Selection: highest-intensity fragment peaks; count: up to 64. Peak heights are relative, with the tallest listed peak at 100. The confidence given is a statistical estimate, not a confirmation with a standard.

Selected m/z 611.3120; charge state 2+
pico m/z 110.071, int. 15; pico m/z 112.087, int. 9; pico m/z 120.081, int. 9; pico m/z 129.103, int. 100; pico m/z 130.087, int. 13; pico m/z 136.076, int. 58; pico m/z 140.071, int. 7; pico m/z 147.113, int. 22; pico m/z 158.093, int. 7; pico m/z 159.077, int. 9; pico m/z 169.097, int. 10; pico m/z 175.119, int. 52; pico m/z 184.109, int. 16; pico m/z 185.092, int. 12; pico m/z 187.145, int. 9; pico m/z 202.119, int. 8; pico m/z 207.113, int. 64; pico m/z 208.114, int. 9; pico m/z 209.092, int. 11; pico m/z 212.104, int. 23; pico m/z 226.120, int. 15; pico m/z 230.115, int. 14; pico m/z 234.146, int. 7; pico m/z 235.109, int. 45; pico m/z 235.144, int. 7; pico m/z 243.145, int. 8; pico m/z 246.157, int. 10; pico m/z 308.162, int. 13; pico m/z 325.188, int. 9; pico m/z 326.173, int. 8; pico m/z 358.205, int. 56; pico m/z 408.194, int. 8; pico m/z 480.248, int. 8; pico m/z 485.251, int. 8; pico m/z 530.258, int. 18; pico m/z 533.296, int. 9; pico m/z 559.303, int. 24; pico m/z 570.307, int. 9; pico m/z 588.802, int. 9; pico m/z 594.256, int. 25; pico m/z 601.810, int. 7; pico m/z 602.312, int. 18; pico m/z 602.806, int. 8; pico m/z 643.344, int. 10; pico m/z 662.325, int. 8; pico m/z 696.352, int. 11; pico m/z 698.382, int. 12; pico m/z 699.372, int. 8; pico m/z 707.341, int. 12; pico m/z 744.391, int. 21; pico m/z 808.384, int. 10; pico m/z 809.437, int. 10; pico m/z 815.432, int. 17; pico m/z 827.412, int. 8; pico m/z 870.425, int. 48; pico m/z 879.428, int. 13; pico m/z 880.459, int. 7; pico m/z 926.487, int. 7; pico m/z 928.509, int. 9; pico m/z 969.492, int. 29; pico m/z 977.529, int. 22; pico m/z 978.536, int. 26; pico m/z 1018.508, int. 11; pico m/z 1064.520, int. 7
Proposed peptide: QTIATIGENM[+15.9949]K
Conf.: high, 99%
Other candidates: none found
Modified residues: oxidation on M10
Chemical formula: C50H88N14O19S
Calculated monoisotopic mass: 1220.6071 Da
Mass error: +1.9 ppm
Share of listed intensity explained: 33%
Bonds covered: 7 of 10
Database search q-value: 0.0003
Source protein: Elongation factor Ts, mitochondrial (EFTS, A0A9R1KYH3)
Order not fixed by the main ion series: Q1-T2, G7-E8, N9-M10
Matched peaks:
- y(1) +K, 147.113
- y(3) +NM[+15.9949], 408.194
- y(5) +GE, 594.256
- y(6) +I, 707.341
- y(7) +T, 808.384
- y(8) +A, 879.428
- b(2) +QT, 230.115
- y(1)-H2O, 129.103
- y(1)-NH3, 130.087
- y(5)-CH4SO, 530.258
- y(6)-CH4SO, 643.344
- y(7)-CH4SO, 744.391
- y(8)-CH4SO, 815.432
- y(9)-CH4SO, 928.509
- b(2)-H2O, 212.104
- b(3)-H2O, 325.188
- b(3)-NH3, 326.173
- a(2), 202.119
- precursor-H2O(2+), 602.312
- precursor-NH3(2+), 602.806

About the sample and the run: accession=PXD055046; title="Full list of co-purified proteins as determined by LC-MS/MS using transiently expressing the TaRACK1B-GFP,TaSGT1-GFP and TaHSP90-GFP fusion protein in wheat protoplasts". The biological material was derived from Triticum aestivum. Sample details: material: protoplasts; genotype: transient expression of TaSGT1-GFP; treatment: bait TaSGT1-GFP; time: 16 h after transfection; extract: immunoprecipitation eluate. Proteins were proteolysed with trypsin. Frag. method: HCD.